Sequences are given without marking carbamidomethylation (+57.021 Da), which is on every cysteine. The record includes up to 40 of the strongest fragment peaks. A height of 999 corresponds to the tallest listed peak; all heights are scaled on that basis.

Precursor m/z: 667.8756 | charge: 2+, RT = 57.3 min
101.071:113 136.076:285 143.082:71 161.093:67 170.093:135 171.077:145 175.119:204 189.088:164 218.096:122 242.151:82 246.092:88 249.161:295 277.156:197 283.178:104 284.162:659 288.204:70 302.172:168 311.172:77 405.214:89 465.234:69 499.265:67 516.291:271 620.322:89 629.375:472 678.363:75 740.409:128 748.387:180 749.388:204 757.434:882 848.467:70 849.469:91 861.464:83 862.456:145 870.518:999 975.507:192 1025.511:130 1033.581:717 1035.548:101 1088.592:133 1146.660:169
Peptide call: LGSAYVTAVANLR
Confidence: 45%
Could also be: nothing close
Peak identities: y1 +R 175.119, y2 +L 288.204, b9 862.456, b4-H2O 311.172, imm Y 136.076

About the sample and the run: Sample source (organism): Zalophus californianus. Conditions of this sample: material: plasma, undepleted. The peptides result from digestion with trypsin. Source instrument: Orbitrap Fusion Lumos.